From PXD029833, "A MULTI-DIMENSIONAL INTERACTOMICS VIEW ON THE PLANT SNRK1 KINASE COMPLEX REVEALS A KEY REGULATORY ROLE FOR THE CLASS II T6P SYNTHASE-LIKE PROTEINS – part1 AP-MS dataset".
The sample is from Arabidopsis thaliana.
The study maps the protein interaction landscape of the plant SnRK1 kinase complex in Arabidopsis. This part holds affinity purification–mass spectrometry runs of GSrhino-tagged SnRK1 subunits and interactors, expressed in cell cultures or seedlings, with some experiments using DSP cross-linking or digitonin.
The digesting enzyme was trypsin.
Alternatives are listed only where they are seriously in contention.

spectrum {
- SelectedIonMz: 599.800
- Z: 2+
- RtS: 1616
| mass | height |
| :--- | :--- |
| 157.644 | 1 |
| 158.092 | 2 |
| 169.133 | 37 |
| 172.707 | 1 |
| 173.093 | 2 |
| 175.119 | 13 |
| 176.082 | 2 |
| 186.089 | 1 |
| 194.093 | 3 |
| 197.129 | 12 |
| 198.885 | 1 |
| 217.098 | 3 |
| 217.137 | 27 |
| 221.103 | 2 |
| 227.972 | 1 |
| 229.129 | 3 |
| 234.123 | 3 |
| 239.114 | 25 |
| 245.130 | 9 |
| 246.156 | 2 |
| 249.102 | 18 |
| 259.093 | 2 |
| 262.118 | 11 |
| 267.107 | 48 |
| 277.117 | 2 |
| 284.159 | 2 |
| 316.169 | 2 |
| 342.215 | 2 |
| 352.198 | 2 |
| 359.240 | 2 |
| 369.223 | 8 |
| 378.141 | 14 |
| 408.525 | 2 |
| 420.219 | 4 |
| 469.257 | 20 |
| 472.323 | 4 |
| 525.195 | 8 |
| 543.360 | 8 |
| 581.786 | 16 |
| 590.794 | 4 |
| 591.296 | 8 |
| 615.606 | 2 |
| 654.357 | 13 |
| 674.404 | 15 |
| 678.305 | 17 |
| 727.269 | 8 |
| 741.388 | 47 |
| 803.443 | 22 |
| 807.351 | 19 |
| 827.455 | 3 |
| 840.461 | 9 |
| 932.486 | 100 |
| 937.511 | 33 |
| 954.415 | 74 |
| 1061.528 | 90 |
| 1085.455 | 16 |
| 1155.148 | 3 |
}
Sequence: HEEEMALLAR
Confidence: confident
Modified residues: none | Calculated mass: 1197.5812 Da | Bonds covered: 9 of 9 | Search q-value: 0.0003 | Measured neutral mass: 1197.585 Da | Order taken from the database: none
Marked peaks:
175.119 y1
246.156 y2
359.240 y3
472.323 y4
543.360 y5
674.404 y6
803.443 y7
932.486 y8
1061.528 y9
267.107 b2
525.195 b4
727.269 b6
158.092 y1-NH3
229.129 y2-NH3
342.215 y3-NH3
378.141 b3-H2O
239.114 a2
590.794 parent-H2O^2+
259.093 EE internal
316.169 MAL internal